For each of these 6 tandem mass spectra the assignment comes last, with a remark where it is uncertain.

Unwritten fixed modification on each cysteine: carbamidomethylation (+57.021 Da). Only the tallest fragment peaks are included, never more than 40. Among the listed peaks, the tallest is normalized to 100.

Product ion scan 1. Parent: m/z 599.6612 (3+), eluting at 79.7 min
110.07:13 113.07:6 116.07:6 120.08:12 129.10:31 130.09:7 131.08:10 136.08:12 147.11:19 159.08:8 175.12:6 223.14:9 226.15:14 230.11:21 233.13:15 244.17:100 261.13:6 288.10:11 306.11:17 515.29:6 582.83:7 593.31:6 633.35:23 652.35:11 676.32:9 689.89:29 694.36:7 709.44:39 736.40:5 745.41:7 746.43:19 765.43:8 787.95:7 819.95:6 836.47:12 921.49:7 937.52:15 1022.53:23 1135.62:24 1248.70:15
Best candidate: GTM[Oxidation]ILTNLTALHRDPK (99%)
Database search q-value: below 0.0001 | Organism: Mus musculus
Fragment annotation:
  147.11 y1 +K
  244.17 y2 +P
  515.29 y4 +RD
  652.35 y5 +H
  765.43 y6 +L
  836.47 y7 +A
  937.52 y8 +T
  582.83 y10++ +NL
  633.35 y11++ +T
  689.89 y12++ +L
  746.43 y13++ +I
  819.95 y14++ +M[Oxidation]
  159.08 b2 +GT
  306.11 b3 +M[Oxidation]
  129.10 y1-H2O
  130.09 y1-NH3
  226.15 y2-H2O
  787.95 y14-CH4SO++
  288.10 b3-H2O
  131.08 a2
  233.13 internal M[Oxidation]I-CO
  261.13 internal M[Oxidation]I
  110.07 immonium H

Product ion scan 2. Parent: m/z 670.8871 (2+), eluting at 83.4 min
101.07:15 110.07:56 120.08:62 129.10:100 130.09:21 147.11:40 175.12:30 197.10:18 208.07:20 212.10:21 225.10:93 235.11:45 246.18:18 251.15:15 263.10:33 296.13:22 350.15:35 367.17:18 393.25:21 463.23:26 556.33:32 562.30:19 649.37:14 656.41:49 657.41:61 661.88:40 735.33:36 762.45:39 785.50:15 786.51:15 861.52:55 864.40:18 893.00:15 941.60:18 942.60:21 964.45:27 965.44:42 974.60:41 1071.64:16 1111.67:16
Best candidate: QTHLVLQQFVK (99%)
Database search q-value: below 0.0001 | Organism: Mus musculus
Fragment annotation:
  147.11 y1 +K
  246.18 y2 +V
  393.25 y3 +F
  649.37 y5 +QQ
  762.45 y6 +L
  861.52 y7 +V
  974.60 y8 +L
  1111.67 y9 +H
  556.33 y9++
  367.17 b3 +QTH
  129.10 y1-H2O
  130.09 y1-NH3
  212.10 b2-H2O
  350.15 b3-NH3
  463.23 b4-NH3
  562.30 b5-NH3
  101.07 a1
  661.88 precursor-H2O++
  251.15 internal HL
  110.07 immonium H
  120.08 immonium F

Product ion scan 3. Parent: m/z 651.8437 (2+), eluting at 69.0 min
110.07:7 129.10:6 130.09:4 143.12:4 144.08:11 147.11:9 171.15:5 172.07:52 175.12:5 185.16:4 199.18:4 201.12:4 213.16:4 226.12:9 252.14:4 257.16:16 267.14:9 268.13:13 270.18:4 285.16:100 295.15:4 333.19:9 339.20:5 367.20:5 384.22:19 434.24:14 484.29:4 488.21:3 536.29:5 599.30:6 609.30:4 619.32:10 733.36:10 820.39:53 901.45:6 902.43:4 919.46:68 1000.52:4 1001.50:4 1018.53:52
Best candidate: NGLVVSNGQTWK (99%)
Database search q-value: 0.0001 | Organism: Mus musculus
Fragment annotation:
  147.11 y1 +K
  333.19 y2 +W
  434.24 y3 +T
  619.32 y5 +GQ
  733.36 y6 +N
  820.39 y7 +S
  919.46 y8 +V
  1018.53 y9 +V
  172.07 b2 +NG
  285.16 b3 +L
  384.22 b4 +V
  129.10 y1-H2O
  130.09 y1-NH3
  901.45 y8-H2O
  902.43 y8-NH3
  1000.52 y9-H2O
  1001.50 y9-NH3
  267.14 b3-H2O
  268.13 b3-NH3
  367.20 b4-NH3
  144.08 a2
  257.16 a3
  185.16 internal LV-CO
  213.16 internal LV
  270.18 internal GLV

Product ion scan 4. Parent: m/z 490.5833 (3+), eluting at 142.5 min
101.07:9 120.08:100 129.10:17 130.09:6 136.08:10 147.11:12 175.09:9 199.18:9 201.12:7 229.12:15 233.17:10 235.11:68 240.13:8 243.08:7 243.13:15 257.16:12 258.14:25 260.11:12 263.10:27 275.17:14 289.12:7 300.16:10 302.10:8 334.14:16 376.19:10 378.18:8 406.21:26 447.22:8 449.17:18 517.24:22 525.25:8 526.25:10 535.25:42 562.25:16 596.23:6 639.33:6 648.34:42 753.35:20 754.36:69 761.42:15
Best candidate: DFIDAFLIEMQK (99%)
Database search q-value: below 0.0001 | Organism: Mus musculus
Fragment annotation:
  147.11 y1 +K
  275.17 y2 +Q
  406.21 y3 +M
  535.25 y4 +E
  648.34 y5 +I
  761.42 y6 +L
  263.10 b2 +DF
  376.19 b3 +I
  562.25 b5 +DA
  129.10 y1-H2O
  130.09 y1-NH3
  257.16 y2-H2O
  258.14 y2-NH3
  517.24 y4-H2O
  235.11 a2
  201.12 internal ID-CO
  229.12 internal ID
  243.13 internal IE
  260.11 internal MQ
  300.16 internal IDA
  334.14 internal DAF
  447.22 internal FIDA
  101.07 immonium Q
  120.08 immonium F

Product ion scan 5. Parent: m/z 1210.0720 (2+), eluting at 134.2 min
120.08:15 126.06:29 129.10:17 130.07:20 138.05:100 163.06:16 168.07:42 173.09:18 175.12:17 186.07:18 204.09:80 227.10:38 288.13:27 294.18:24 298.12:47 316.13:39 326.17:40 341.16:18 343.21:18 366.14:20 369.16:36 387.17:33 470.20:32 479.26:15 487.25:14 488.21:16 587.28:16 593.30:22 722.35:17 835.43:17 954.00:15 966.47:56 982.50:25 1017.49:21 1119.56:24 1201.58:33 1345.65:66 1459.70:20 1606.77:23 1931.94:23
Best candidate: EWATPEVFNPEHFLENGQFK (80%); or EWATPDIFNPEHFLENGQFK (20%)
Fragment annotation (first sequence):
  294.18 y2 +FK
  479.26 y4 +GQ
  593.30 y5 +N
  722.35 y6 +E
  835.43 y7 +L
  982.50 y8 +F
  1119.56 y9 +H
  1345.65 y11 +PE
  1459.70 y12 +N
  1606.77 y13 +F
  1931.94 y16 +PEV
  966.47 y16++
  316.13 b2 +EW
  387.17 b3 +A
  488.21 b4 +T
  129.10 y1-H2O
  298.12 b2-H2O
  369.16 b3-H2O
  470.20 b4-H2O
  288.13 a2
  173.09 internal AT
  227.10 internal PE
  326.17 internal PEV
  587.28 internal PEVFN
  120.08 immonium F

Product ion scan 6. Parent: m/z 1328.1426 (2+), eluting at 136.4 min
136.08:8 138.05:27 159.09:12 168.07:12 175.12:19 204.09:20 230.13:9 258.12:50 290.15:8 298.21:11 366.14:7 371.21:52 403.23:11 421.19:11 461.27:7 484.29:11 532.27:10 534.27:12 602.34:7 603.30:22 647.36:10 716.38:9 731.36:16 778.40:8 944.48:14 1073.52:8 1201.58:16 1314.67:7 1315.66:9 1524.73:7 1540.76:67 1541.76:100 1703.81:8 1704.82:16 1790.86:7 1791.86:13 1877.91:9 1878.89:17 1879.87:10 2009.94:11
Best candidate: WALLYMSSYPEIQENVQAEIDR (99%)
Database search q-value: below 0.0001 | Organism: Mus musculus
Fragment annotation:
  175.12 y1 +R
  290.15 y2 +D
  403.23 y3 +I
  532.27 y4 +E
  603.30 y5 +A
  731.36 y6 +Q
  944.48 y8 +NV
  1073.52 y9 +E
  1201.58 y10 +Q
  1314.67 y11 +I
  1540.76 y13 +PE
  1703.81 y14 +Y
  1790.86 y15 +S
  1877.91 y16 +S
  258.12 b2 +WA
  371.21 b3 +L
  484.29 b4 +L
  647.36 b5 +Y
  778.40 b6 +M
  230.13 a2
  298.21 internal ALL
  461.27 internal ALLY
  136.08 immonium Y
  159.09 immonium W
  1541.76 y13 iso1
  1704.82 y14 iso1
  1791.86 y15 iso1

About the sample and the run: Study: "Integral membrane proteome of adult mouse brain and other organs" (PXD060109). In terms of species, the sample is from Mus musculus. The sample: genotype: wild type; material: kidney; extract: integral membrane fraction (carbonate-extracted); time: adult. Protease: trypsin.